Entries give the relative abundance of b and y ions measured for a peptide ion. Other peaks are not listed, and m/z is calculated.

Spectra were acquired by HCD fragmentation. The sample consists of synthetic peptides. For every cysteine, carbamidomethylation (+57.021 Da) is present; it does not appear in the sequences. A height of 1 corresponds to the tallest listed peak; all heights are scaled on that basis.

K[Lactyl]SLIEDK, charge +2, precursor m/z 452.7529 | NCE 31
- mz = 147.113 | height = 0.856 | ion = y1
- mz = 262.140 | height = 1.000 | ion = y2
- mz = 288.155 | height = 0.069 | ion = b2
- mz = 352.695 | height = 0.089 | ion = y6++
- mz = 391.182 | height = 0.149 | ion = y3
- mz = 401.239 | height = 0.492 | ion = b3
- mz = 504.266 | height = 0.690 | ion = y4
- mz = 514.324 | height = 0.246 | ion = b4
- mz = 617.350 | height = 0.095 | ion = y5
- mz = 643.366 | height = 0.109 | ion = b5
- mz = 704.383 | height = 0.374 | ion = y6
- mz = 758.393 | height = 0.037 | ion = b6

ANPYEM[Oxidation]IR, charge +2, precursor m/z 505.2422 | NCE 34
- mz = 175.119 | height = 0.543 | ion = y1
- mz = 186.087 | height = 0.362 | ion = b2
- mz = 288.203 | height = 0.123 | ion = y2
- mz = 412.702 | height = 1.000 | ion = y6++
- mz = 435.238 | height = 0.102 | ion = y3
- mz = 564.281 | height = 0.519 | ion = y4
- mz = 727.344 | height = 0.735 | ion = y5
- mz = 824.397 | height = 0.625 | ion = y6

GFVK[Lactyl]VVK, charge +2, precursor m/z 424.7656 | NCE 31
- mz = 147.113 | height = 0.350 | ion = y1
- mz = 205.097 | height = 0.414 | ion = b2
- mz = 246.181 | height = 0.236 | ion = y2
- mz = 304.166 | height = 0.057 | ion = b3
- mz = 322.721 | height = 0.142 | ion = y5++
- mz = 345.250 | height = 0.208 | ion = y3
- mz = 396.255 | height = 0.051 | ion = y6++
- mz = 504.282 | height = 0.102 | ion = b4
- mz = 545.366 | height = 0.687 | ion = y4
- mz = 603.350 | height = 0.058 | ion = b5
- mz = 644.434 | height = 1.000 | ion = y5
- mz = 702.419 | height = 0.041 | ion = b6
- mz = 791.503 | height = 0.004 | ion = y6

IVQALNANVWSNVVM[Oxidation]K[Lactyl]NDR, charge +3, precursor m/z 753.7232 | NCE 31
- mz = 175.119 | height = 0.945 | ion = y1
- mz = 213.160 | height = 0.581 | ion = b2
- mz = 290.146 | height = 0.126 | ion = y2
- mz = 302.656 | height = 0.027 | ion = y4++
- mz = 341.218 | height = 0.592 | ion = b3
- mz = 376.174 | height = 0.149 | ion = y5++
- mz = 404.189 | height = 0.218 | ion = y3
- mz = 412.255 | height = 0.245 | ion = b4
- mz = 425.708 | height = 0.079 | ion = y6++
- mz = 475.242 | height = 0.026 | ion = y7++
- mz = 525.340 | height = 0.109 | ion = b5
- mz = 604.305 | height = 0.380 | ion = y4
- mz = 639.382 | height = 0.114 | ion = b6
- mz = 710.420 | height = 0.193 | ion = b7
- mz = 718.354 | height = 0.046 | ion = y11++
- mz = 751.340 | height = 0.761 | ion = y5
- mz = 775.375 | height = 0.019 | ion = y12++
- mz = 824.462 | height = 0.320 | ion = b8
- mz = 850.409 | height = 1.000 | ion = y6
- mz = 867.915 | height = 0.028 | ion = y14++
- mz = 923.531 | height = 0.271 | ion = b9
- mz = 949.477 | height = 0.353 | ion = y7
- mz = 1043.025 | height = 0.017 | ion = b18++
- mz = 1063.520 | height = 0.262 | ion = y8
- mz = 1073.539 | height = 0.024 | ion = y18++
- mz = 1150.552 | height = 0.362 | ion = y9
- mz = 1336.631 | height = 0.172 | ion = y10
- mz = 1409.754 | height = 0.009 | ion = b13
- mz = 1508.822 | height = 0.035 | ion = b14
- mz = 1620.780 | height = 0.010 | ion = y13

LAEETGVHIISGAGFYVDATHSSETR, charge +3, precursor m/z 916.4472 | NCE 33
- mz = 175.119 | height = 0.266 | ion = y1
- mz = 185.128 | height = 0.193 | ion = b2
- mz = 276.167 | height = 0.402 | ion = y2
- mz = 314.171 | height = 0.069 | ion = b3
- mz = 358.670 | height = 0.214 | ion = y6++
- mz = 409.194 | height = 0.105 | ion = y7++
- mz = 443.214 | height = 0.055 | ion = b4
- mz = 444.712 | height = 0.100 | ion = y8++
- mz = 492.241 | height = 0.085 | ion = y4
- mz = 502.226 | height = 0.174 | ion = y9++
- mz = 551.760 | height = 0.168 | ion = y10++
- mz = 579.273 | height = 0.443 | ion = y5
- mz = 604.320 | height = 0.052 | ion = b12++
- mz = 633.291 | height = 0.188 | ion = y11++
- mz = 668.349 | height = 0.078 | ion = b14++
- mz = 716.332 | height = 0.379 | ion = y6
- mz = 735.336 | height = 0.091 | ion = y13++
- mz = 741.883 | height = 0.073 | ion = b15++
- mz = 799.366 | height = 0.071 | ion = y15++
- mz = 817.380 | height = 0.531 | ion = y7
- mz = 837.410 | height = 0.326 | ion = b8
- mz = 842.882 | height = 0.066 | ion = y16++
- mz = 888.417 | height = 0.574 | ion = y8
- mz = 899.424 | height = 0.147 | ion = y17++
- mz = 950.494 | height = 0.353 | ion = b9
- mz = 1003.444 | height = 1.000 | ion = y9
- mz = 1024.495 | height = 0.233 | ion = y19++
- mz = 1063.578 | height = 0.203 | ion = b10
- mz = 1102.512 | height = 0.583 | ion = y10
- mz = 1150.610 | height = 0.136 | ion = b11
- mz = 1153.064 | height = 0.086 | ion = y22++
- mz = 1265.576 | height = 0.308 | ion = y11
- mz = 1317.625 | height = 0.082 | ion = y25++
- mz = 1335.690 | height = 0.322 | ion = b14
- mz = 1412.644 | height = 0.101 | ion = y12
- mz = 1469.666 | height = 0.151 | ion = y13
- mz = 1482.759 | height = 0.248 | ion = b15
- mz = 1597.724 | height = 0.105 | ion = y15
- mz = 1645.822 | height = 0.115 | ion = b16
- mz = 1684.756 | height = 0.089 | ion = y16
- mz = 1797.840 | height = 0.100 | ion = y17
- mz = 1910.924 | height = 0.072 | ion = y18

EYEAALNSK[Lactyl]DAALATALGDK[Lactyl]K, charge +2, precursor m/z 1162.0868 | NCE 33
- mz = 147.113 | height = 0.086 | ion = y1
- mz = 293.113 | height = 0.489 | ion = b2
- mz = 347.229 | height = 1.000 | ion = y2
- mz = 422.156 | height = 0.397 | ion = b3
- mz = 462.256 | height = 0.192 | ion = y3
- mz = 493.193 | height = 0.240 | ion = b4
- mz = 519.277 | height = 0.943 | ion = y4
- mz = 564.230 | height = 0.399 | ion = b5
- mz = 632.361 | height = 0.696 | ion = y5
- mz = 677.314 | height = 0.129 | ion = b6
- mz = 703.398 | height = 0.631 | ion = y6
- mz = 804.446 | height = 0.761 | ion = y7
- mz = 875.483 | height = 0.974 | ion = y8
- mz = 878.389 | height = 0.077 | ion = b8
- mz = 988.567 | height = 0.583 | ion = y9
- mz = 1059.604 | height = 0.463 | ion = y10
- mz = 1130.642 | height = 0.373 | ion = y11
- mz = 1245.668 | height = 0.547 | ion = y12
- mz = 1445.785 | height = 0.246 | ion = y13
- mz = 1532.817 | height = 0.438 | ion = y14
- mz = 1646.859 | height = 0.469 | ion = y15
- mz = 1759.944 | height = 0.171 | ion = y16
- mz = 1830.981 | height = 0.089 | ion = y17

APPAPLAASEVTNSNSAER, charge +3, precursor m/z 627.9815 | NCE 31
- mz = 169.097 | height = 0.934 | ion = b2
- mz = 175.119 | height = 0.620 | ion = y1
- mz = 188.103 | height = 0.014 | ion = y3++
- mz = 266.150 | height = 0.339 | ion = b3
- mz = 288.640 | height = 0.021 | ion = y5++
- mz = 304.162 | height = 0.074 | ion = y2
- mz = 332.156 | height = 0.078 | ion = y6++
- mz = 337.187 | height = 0.280 | ion = b4
- mz = 375.199 | height = 0.137 | ion = y3
- mz = 389.178 | height = 0.072 | ion = y7++
- mz = 434.240 | height = 0.006 | ion = b5
- mz = 439.702 | height = 0.184 | ion = y8++
- mz = 462.231 | height = 0.369 | ion = y4
- mz = 547.324 | height = 0.161 | ion = b6
- mz = 576.274 | height = 0.195 | ion = y5
- mz = 597.273 | height = 0.088 | ion = y11++
- mz = 618.361 | height = 0.362 | ion = b7
- mz = 663.306 | height = 0.563 | ion = y6
- mz = 689.398 | height = 0.288 | ion = b8
- mz = 773.379 | height = 0.127 | ion = y15++
- mz = 776.430 | height = 0.159 | ion = b9
- mz = 777.349 | height = 0.634 | ion = y7
- mz = 857.424 | height = 0.042 | ion = y17++
- mz = 878.396 | height = 1.000 | ion = y8
- mz = 905.473 | height = 0.515 | ion = b10
- mz = 977.465 | height = 0.271 | ion = y9
- mz = 1004.541 | height = 0.178 | ion = b11
- mz = 1105.589 | height = 0.025 | ion = b12
- mz = 1106.507 | height = 0.086 | ion = y10
- mz = 1193.539 | height = 0.153 | ion = y11
- mz = 1545.750 | height = 0.022 | ion = y15

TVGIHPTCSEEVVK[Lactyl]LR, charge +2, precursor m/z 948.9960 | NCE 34
- mz = 175.119 | height = 1.000 | ion = y1
- mz = 201.123 | height = 0.331 | ion = b2
- mz = 258.145 | height = 0.978 | ion = b3
- mz = 288.203 | height = 0.375 | ion = y2
- mz = 371.229 | height = 0.115 | ion = b4
- mz = 508.288 | height = 0.809 | ion = b5
- mz = 587.388 | height = 0.154 | ion = y4
- mz = 686.456 | height = 0.162 | ion = y5
- mz = 815.499 | height = 0.256 | ion = y6
- mz = 1031.573 | height = 0.271 | ion = y8

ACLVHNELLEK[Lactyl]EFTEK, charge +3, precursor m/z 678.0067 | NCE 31
- mz = 147.113 | height = 1.000 | ion = y1
- mz = 276.155 | height = 0.375 | ion = y2
- mz = 377.203 | height = 0.449 | ion = y3
- mz = 427.219 | height = 0.376 | ion = y6++
- mz = 444.228 | height = 0.121 | ion = b4
- mz = 524.271 | height = 0.478 | ion = y4
- mz = 581.286 | height = 0.478 | ion = b5
- mz = 653.314 | height = 0.401 | ion = y5
- mz = 695.329 | height = 0.033 | ion = b6
- mz = 726.367 | height = 0.017 | ion = y11++
- mz = 754.874 | height = 0.017 | ion = b12++
- mz = 794.896 | height = 0.143 | ion = y12++
- mz = 844.430 | height = 0.220 | ion = y13++
- mz = 853.430 | height = 0.689 | ion = y6
- mz = 900.973 | height = 0.173 | ion = y14++
- mz = 982.473 | height = 0.976 | ion = y7
- mz = 1050.540 | height = 0.068 | ion = b9
- mz = 1095.557 | height = 0.524 | ion = y8
- mz = 1208.641 | height = 0.063 | ion = y9
- mz = 1337.683 | height = 0.039 | ion = y10
- mz = 1451.726 | height = 0.060 | ion = y11
- mz = 1508.741 | height = 0.060 | ion = b12
- mz = 1687.854 | height = 0.057 | ion = y13